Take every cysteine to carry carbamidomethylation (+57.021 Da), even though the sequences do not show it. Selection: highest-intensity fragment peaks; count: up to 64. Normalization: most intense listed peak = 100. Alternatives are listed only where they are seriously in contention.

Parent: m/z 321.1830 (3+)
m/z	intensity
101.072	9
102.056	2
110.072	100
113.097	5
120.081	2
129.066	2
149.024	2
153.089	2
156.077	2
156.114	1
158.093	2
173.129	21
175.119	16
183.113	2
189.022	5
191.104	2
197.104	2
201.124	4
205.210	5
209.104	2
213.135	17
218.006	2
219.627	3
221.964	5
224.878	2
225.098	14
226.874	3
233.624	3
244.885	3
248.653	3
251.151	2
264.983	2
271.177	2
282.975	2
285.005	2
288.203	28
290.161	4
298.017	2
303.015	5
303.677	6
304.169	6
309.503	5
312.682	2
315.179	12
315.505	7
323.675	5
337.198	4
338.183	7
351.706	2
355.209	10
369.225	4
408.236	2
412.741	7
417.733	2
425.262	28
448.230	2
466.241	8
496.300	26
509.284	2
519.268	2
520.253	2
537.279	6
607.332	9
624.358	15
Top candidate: HSLQAHLR (secure)
Mods: none
Chemical formula: C41H68N16O11
Cleavages seen: 7 of 7
Protein: Zinc finger protein ZFAT (ZFAT, Q9P243)
Protein positions: 284-291
Ions assigned: {"imm. H": 110.072, "y3": 425.262, "y2": 288.203, "y4": 496.300, "internal-SL-CO": 173.129, "y3²⁺": 213.135, "y1": 175.119, "y5": 624.358, "b2": 225.098, "precursor-H2O³⁺": 315.179, "y5-NH3": 607.332, "imm. Q": 101.072, "b4": 466.241, "precursor-NH3³⁺": 315.505, "b3": 338.183, "y7²⁺": 412.741, "y5-NH3²⁺": 304.169, "b5": 537.279, "internal-SL": 201.124, "y6²⁺": 369.225, "y4²⁺": 248.653, "b4²⁺": 233.624, "internal-HL": 251.151, "internal-SL-H2O": 183.113, "b4-H2O": 448.230, "y3-NH3": 408.236, "y2-NH3": 271.177, "y5²⁺": 312.682, "b5-NH3": 520.253, "a5": 509.284, "internal-AH": 209.104, "y1-NH3": 158.093, "b5-H2O": 519.268, "a2": 197.104}

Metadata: The biological source of the sample is Homo sapiens. Digestion of the proteins employed trypsin. The experiment used HCD for fragmentation.